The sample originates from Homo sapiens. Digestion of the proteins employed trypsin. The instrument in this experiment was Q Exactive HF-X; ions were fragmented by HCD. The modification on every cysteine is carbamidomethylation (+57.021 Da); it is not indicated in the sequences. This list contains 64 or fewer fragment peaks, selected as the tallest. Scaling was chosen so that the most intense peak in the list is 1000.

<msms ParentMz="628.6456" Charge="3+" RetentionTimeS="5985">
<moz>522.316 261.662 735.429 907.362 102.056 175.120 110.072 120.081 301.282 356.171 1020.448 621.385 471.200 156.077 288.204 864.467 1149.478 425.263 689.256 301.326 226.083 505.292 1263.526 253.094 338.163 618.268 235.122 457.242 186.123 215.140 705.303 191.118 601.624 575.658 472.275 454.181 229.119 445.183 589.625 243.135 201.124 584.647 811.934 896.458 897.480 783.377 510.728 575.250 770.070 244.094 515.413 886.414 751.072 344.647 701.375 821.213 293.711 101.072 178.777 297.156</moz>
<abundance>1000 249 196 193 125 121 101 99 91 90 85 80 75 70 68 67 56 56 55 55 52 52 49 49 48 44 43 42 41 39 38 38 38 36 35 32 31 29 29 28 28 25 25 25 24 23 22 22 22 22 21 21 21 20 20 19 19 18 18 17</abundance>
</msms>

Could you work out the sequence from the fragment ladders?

Precursor m/z 628.6456, charge 3+, neutral mass 1882.915 Da.

y ladder, starting at 19.018 for water plus a proton, read from the C-terminus:
y1 175.120: +156.102 = R
y2 288.204: +113.084 = L/I
y3 425.263: +137.059 = H
y4 522.316: +97.053 = P
y5 621.385: +99.069 = V
y6 735.429: +114.044 = N
y7 864.467: +129.038 = E
The last y ion falls 1019.46 short of MH+, which corresponds to an open gap

b fragments, read from the N-terminus, starting with one proton (1.007):
b(n) 356.171: +355.164 = an open gap
b(n) 471.200: +115.029 = D
b(n) 618.268: +147.068 = F
b(n) 705.303: +87.035 = S
b(n) 907.362: +202.059 = tentatively A + M, or D + S, order unknown
b(n) 1020.448: +113.086 = L/I
b(n) 1149.478: +129.030 = E
b(n) 1263.526: +114.048 = N

What the steps support is [355.164 Da]DFS[202.059 Da]LENVPHLR; they leave the rest open. Each L may be isoleucine.

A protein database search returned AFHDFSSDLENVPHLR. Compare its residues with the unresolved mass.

355.164: AFH, 355.164 by calculation
202.059: SD, 202.059 by calculation
The whole peptide comes to 1882.896 Da, against 1882.915 measured.

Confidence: 0.99
What each peak is: 175.120 = y1, 288.204 = y2, 425.263 = y3, 522.316 = y4, 261.662 = y4++, 621.385 = y5, 735.429 = y6, 864.467 = y7, 356.171 = b3, 471.200 = b4, 618.268 = b5, 705.303 = b6, 907.362 = b8, 454.181 = b8++, 1020.448 = b9, 510.728 = b9++, 1149.478 = b10, 575.250 = b10++, 1263.526 = b11, 505.292 = y4-NH3, 338.163 = b3-H2O, 445.183 = b8-H2O++, 191.118 = a2, 201.124 = internal-DL-CO, 215.140 = internal-LE-CO, 226.083 = internal-EN-H2O, 229.119 = internal-DL, 235.122 = internal-PH, 243.135 = internal-LE, 244.094 = internal-EN, 253.094 = internal-HD, 102.056 = imm. E, 110.072 = imm. H, 120.081 = imm. F